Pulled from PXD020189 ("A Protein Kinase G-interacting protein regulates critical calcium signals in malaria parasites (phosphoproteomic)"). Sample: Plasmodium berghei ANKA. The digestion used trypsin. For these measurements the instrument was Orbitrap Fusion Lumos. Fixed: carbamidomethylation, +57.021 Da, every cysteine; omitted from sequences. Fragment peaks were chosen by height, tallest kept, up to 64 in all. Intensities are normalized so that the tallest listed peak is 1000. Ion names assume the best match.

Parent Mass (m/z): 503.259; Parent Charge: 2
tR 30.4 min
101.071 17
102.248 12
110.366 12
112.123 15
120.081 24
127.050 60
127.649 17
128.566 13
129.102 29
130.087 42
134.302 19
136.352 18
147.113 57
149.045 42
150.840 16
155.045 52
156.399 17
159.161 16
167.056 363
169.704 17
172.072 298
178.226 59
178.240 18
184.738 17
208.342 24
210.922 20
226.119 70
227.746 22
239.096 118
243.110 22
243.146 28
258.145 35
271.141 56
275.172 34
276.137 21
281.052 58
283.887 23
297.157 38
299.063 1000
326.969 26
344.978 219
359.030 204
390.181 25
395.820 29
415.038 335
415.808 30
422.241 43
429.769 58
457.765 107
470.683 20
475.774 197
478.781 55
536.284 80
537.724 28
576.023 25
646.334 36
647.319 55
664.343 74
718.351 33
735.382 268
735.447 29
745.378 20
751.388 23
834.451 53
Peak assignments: 147.113 is y1 | 275.172 is y2 | 422.241 is y3 | 536.284 is y4 | 664.343 is y5 | 735.382 is y6 | 834.451 is y7 | 172.072 is b2 | 271.141 is b3 | 129.102 is y1-H2O | 130.087 is y1-NH3 | 258.145 is y2-NH3 | 647.319 is y5-NH3 | 718.351 is y6-NH3 | 155.045 is b2-NH3 | 243.146 is a3 | 390.181 is internal QNF | 101.071 is immonium Q | 120.081 is immonium F
Assignment: GNVAQNFQK
Reliability: 99%
PTMs: none
Backbone bonds with an ion: 7 of 8
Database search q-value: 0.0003
Source protein: Plasmodium RESA N-terminal domain-containing protein (PBANKA_1229000, A0A509AMG6)
Position in protein: 157-165
Species: Plasmodium berghei
Measured neutral mass: 1004.503 Da
Residues whose order the peaks leave open: G1-N2